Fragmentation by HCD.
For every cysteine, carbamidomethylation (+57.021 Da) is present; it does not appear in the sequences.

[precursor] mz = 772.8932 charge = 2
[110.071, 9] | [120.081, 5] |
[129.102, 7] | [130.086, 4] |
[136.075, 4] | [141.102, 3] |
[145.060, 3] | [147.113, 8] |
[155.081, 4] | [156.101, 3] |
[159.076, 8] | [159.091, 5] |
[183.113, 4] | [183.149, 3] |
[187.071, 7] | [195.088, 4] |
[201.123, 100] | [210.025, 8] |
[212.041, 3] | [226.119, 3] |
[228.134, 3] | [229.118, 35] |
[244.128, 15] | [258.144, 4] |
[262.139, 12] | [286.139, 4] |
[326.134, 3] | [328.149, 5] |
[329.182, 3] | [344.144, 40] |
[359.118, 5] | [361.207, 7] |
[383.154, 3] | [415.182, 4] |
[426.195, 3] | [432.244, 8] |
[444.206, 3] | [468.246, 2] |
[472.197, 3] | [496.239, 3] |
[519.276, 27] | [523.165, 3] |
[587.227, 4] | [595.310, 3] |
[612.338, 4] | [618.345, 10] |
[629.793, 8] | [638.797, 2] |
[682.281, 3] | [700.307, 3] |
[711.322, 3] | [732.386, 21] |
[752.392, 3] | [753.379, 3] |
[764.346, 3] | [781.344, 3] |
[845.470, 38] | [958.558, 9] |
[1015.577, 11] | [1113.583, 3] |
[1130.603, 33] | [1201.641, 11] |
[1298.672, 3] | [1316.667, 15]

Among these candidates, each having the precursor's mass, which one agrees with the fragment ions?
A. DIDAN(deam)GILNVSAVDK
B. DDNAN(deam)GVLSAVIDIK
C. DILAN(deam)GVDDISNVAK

A - DIDAN(deam)GILNVSAVDK.

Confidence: very high
Annotation: {"y1-H2O": 129.102, "y1-NH3": 130.086, "y1": 147.113, "int. SA": 159.076, "int. DA": 187.071, "a2": 201.123, "int. LN": 228.134, "b2": 229.118, "y2-H2O": 244.128, "int. VSA": 258.144, "y2": 262.139, "int. N(deam)GI": 286.139, "b3-H2O": 326.134, "b3": 344.144, "int. DAN(deam)G": 359.118, "y3": 361.207, "b4": 415.182, "y4": 432.244, "y5": 519.276, "b6": 587.227, "y6": 618.345, "b7": 700.307, "y7": 732.386, "y8": 845.470, "y9": 958.558, "y10": 1015.577, "y11-NH3": 1113.583, "y11": 1130.603, "y12": 1201.641, "y13": 1316.667}